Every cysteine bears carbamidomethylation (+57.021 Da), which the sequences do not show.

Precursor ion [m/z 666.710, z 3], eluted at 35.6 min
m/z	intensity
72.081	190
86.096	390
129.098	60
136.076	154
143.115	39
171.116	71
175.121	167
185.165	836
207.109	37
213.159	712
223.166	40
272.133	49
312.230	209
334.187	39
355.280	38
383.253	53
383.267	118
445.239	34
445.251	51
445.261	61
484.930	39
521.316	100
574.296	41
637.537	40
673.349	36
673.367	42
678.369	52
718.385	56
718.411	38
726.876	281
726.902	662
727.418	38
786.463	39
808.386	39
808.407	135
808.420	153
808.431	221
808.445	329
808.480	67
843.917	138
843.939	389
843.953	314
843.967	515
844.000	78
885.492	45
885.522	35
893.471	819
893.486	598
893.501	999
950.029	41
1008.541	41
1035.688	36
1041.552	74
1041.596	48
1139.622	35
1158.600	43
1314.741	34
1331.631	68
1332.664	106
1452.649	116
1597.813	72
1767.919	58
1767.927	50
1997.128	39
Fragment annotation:
m/z 72.081: Imm-V
m/z 86.096: Imm-L/I
m/z 136.076: Imm-Y
m/z 175.121: y1
m/z 185.165: a2
m/z 213.159: b2
m/z 272.133: y2-NH3
m/z 312.230: b3
m/z 383.267: b4
m/z 445.251: y4
m/z 521.316: y9^2+
m/z 574.296: y5
m/z 673.367: y6
m/z 678.369: y12^2+
m/z 718.385: y13-NH3^2+
m/z 726.902: y13^2+
m/z 808.431: y14^2+
m/z 843.953: y15^2+
m/z 885.522: y8
m/z 893.486: y16^2+
m/z 950.029: y17^2+
m/z 1139.622: y10-NH3
m/z 1767.927: y16-H2O
Matches:
- VIVAYPAQDRVLVEGVNR (very strong)
Monoisotopic mass: 1997.1058 Da | Share of listed intensity explained: 49% | Bonds covered: 12 of 17 | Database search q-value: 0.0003 | Protein match: Large ribosomal subunit protein uL24 (rplX, A0ABM9GSX6) | Observed mass: 1997.108 Da | Residues the ladder does not order: A7-D9, V11-L12, G15-N17

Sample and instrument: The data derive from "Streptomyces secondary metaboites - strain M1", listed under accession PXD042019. Species of origin: Streptomyces globisporus. The sample: strain: M1 (rhizosphere isolate); material: mycelium (intracellular proteins); time: 3 days; extract: tryptic/Lys-C peptides of TCA-precipitated protein. Digestion was done with trypsin. Data acquired on TripleTOF 5600.